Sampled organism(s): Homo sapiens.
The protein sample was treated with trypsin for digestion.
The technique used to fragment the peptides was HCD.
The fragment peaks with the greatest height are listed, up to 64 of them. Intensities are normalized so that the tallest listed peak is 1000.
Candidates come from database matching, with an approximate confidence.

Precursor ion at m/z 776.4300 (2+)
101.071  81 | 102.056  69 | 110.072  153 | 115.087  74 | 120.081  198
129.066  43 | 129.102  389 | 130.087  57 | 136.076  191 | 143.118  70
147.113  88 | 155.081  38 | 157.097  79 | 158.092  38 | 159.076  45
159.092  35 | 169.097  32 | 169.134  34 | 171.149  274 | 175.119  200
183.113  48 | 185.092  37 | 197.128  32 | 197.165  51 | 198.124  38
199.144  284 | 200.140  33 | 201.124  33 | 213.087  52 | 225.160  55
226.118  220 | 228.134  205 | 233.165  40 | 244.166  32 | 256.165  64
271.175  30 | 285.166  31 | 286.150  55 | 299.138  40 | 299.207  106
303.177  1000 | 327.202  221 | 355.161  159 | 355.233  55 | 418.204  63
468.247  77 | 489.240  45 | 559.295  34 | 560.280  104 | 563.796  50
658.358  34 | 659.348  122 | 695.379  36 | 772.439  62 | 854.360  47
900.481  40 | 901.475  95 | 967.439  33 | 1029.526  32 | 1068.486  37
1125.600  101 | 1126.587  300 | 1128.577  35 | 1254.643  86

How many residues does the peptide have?
Its length is 15 residues.

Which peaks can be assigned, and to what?
y1+ at 175.119 | y2+ at 303.177 | y3+ at 418.204 | y4+ at 489.240 | y5+ at 560.280 | y6+ at 659.348 | y7+ at 772.439 | y8+ at 901.475 | y9+ at 1029.526 | y10+ at 1126.587 | y10++ at 563.796 | y12+ at 1254.643 | b2+ at 199.144 | b4+ at 355.233 | y1-NH3+ at 158.092 | y2-H2O+ at 285.166 | y2-NH3+ at 286.150 | a2+ at 171.149 | int GA at 129.066 | int VG-CO at 129.102 | int VG at 157.097 | int AP at 169.097 | int PQ-CO at 198.124 | int PQ at 226.118 | int VGA at 228.134 | int VVG at 256.165 | int VVGA at 327.202 | int PQE at 355.161 | int PQEI at 468.247 | Q immonium at 101.071 | E immonium at 102.056

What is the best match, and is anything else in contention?
VVVGAPQEIVAAN(deam)QR [very high, 99%]

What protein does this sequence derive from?
Integrin alpha-M (ITGAM, P11215), residues 46 to 60.

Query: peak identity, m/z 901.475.
The ion y8+ accounts for m/z 901.475: the last 8 residues (EIVAANQR), charge 1+.

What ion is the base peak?
The peak at m/z 303.177 is the ion y2+, which here means the last 2 residues (QR), charge 1+.